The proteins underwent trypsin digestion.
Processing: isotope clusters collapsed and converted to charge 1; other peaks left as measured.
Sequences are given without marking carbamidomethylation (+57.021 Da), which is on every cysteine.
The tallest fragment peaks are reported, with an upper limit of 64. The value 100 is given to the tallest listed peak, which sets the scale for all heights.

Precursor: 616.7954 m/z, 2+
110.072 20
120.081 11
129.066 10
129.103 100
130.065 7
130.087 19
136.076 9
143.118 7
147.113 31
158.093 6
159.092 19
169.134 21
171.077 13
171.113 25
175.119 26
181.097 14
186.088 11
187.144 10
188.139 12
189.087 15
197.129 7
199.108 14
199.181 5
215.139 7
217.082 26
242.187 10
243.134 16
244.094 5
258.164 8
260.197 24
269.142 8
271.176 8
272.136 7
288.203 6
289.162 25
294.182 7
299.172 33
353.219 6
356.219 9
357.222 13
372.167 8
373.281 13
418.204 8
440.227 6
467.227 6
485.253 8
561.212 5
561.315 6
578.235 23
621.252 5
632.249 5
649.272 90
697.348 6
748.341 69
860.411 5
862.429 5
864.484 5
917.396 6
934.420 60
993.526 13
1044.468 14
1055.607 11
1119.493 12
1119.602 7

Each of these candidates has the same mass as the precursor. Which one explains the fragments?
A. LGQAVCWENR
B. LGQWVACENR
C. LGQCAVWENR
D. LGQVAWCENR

B, i.e. LGQWVACENR. Matches among the b and y ions: 7 for A, 11 for B, 7 for C and 8 for D.

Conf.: secure
Peak identities: y1 = 175.119 | y2 = 289.162 | y3 = 418.204 | y4 = 578.235 | y5 = 649.272 | y6 = 748.341 | y7 = 934.420 | y9 = 1119.493 | b2 = 171.113 | b3 = 299.172 | b4 = 485.253 | y1-NH3 = 158.093 | y2-NH3 = 272.136 | y4-NH3 = 561.212 | y5-NH3 = 632.249 | y7-NH3 = 917.396 | y8-H2O = 1044.468 | a2 = 143.118 | a3 = 271.176 | internal-GQ = 186.088 | internal-EN = 244.094 | internal-GQW = 372.167 | Imm-W = 159.092